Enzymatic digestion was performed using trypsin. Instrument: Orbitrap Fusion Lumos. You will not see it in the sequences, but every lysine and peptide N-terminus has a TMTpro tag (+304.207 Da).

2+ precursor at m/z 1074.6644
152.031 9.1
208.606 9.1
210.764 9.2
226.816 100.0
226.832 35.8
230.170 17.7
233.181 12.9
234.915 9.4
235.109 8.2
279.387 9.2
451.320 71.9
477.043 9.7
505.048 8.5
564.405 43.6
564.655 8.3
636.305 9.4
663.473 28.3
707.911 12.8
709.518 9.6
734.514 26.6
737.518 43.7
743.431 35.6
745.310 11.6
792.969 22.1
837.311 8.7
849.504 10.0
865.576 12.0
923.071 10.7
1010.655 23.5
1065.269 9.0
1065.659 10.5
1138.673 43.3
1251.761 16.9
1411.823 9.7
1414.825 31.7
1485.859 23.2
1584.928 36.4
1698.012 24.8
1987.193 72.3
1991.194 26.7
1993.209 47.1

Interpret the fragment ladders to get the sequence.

The precursor m/z of 1074.6644 at charge 2+ translates to a neutral mass of 2147.314 Da.

y fragments, read from the C-terminus, starting with one water and one proton (19.018):
y1 451.320: +432.302 = K(+304.21)
y2 564.405: +113.085 = L/I
y3 663.473: +99.068 = V
y4 734.514: +71.041 = A
y6 1010.655: +276.141 = perhaps L/I + Y (order unknown)
y? 1411.823: +401.168 = residues not identified by this step
Delta (MH+ - last y): 736.50 = K(+304.21) with the terminal +304.21

b series | from N-terminus | start H+ (1.007):
b1 737.518: +736.511 = K(+304.21) with the terminal +304.21
b2 865.576: +128.058 = Q
b? 1138.673: +273.097 = perhaps S + W (order unknown)
b? 1251.761: +113.088 = L/I
b? 1414.825: +163.064 = Y
b? 1485.859: +71.034 = A
b? 1584.928: +99.069 = V
b? 1698.012: +113.084 = L/I
Last b ion to MH+ minus water: 432.30 = K(+304.21)

These singly charged ions give only part of the sequence: KQ[gap 273.097]LYAVLK. L = Leu or Ile.

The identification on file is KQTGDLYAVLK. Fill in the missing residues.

273.097 = TGD (calculated 273.096)
Whole peptide: calculated 2147.314 Da, measured 2147.314.

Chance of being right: 0.99
Peak identities: 451.32: y1, 564.41: y2, 663.47: y3, 734.51: y4, 1010.66: y6, 1411.82: y10, 737.52: b1, 865.58: b2, 1138.67: b5, 1251.76: b6, 1414.83: b7, 707.91: b7^2+, 1485.86: b8, 743.43: b8^2+, 1584.93: b9, 792.97: b9^2+, 1698.01: b10, 849.50: b10^2+, 709.52: a1, 1065.66: prec-18^2+, 235.11: int YA